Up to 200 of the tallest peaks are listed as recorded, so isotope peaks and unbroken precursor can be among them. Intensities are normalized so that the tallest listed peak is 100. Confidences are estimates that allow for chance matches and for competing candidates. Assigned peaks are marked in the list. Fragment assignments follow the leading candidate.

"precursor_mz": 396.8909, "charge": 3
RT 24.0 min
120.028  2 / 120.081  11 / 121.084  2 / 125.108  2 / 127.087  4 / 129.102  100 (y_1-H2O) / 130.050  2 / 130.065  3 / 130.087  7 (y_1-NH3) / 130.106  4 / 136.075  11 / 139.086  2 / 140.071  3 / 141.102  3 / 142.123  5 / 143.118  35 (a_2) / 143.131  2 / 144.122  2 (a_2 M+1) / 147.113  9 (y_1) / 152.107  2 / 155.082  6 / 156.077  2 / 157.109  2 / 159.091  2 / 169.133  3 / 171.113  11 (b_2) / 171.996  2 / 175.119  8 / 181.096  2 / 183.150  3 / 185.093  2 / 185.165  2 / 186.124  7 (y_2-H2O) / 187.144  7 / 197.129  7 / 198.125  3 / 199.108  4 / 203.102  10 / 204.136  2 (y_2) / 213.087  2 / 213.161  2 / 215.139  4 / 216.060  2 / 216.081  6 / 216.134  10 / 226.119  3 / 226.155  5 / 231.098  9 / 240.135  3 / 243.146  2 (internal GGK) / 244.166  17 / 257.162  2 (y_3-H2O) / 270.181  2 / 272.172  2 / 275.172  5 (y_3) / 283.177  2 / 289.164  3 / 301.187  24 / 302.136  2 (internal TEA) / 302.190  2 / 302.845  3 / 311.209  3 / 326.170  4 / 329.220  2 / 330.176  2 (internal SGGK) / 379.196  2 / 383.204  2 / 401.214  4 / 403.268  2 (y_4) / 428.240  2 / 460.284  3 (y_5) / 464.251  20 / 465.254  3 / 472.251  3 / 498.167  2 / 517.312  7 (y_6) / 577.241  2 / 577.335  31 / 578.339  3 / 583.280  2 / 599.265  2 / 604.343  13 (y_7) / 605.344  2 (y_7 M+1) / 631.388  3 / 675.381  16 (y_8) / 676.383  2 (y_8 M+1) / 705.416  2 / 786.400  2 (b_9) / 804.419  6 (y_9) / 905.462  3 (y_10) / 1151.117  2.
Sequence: AVLTEASGGKAGK, secure, 99%
Mods: none; Elemental formula: C50H89N15O18; Monoisotopic mass: 1187.6510 Da; Intensity explained: 43%; Bond coverage: 11 of 12; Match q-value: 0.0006; Precursor neutral mass: 1187.651 Da

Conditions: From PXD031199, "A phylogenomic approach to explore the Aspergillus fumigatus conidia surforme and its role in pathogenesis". Sample conditions: material: conidial surface peptides (trypsin shaving); medium: potato dextrose agar. Cleaved with trypsin. The measurements were made on Q Exactive HF.